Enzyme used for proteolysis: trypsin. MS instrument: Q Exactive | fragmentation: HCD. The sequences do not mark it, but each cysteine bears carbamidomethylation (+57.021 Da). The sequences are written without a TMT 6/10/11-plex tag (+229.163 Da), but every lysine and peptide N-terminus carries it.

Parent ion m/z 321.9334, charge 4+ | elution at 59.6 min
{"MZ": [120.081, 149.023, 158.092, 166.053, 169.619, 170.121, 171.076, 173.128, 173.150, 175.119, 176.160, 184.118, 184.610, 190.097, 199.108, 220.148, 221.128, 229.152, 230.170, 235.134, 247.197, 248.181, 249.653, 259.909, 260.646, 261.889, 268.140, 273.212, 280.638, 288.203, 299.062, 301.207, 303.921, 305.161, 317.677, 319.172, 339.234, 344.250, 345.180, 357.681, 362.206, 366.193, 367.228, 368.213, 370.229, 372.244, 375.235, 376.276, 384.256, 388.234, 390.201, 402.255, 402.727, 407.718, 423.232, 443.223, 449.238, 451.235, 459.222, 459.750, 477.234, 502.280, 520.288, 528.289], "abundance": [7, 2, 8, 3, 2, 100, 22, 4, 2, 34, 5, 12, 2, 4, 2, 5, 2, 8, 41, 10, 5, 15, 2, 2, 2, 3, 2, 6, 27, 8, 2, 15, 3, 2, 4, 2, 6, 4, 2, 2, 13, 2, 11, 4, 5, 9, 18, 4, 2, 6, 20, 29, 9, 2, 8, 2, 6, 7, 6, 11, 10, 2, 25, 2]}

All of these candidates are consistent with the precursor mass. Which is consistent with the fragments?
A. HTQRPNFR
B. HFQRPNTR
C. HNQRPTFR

Candidate C, HNQRPTFR. Looking at matched b and y ions, we get 4 for A, 4 for B and 8 for C.

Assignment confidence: 0.98
Fragment matches:
F immonium	120.081
y1-NH3	158.092
y1	175.119
b1²⁺	184.118
cleaved tag	230.170
y4²⁺	260.646
y2-NH3	305.161
p-NH3⁴⁺	317.677
a1	339.234
b1	367.228
y6²⁺	402.727
y3	423.232
y7-NH3²⁺	451.235
y7²⁺	459.750
y4-H2O	502.280
y4	520.288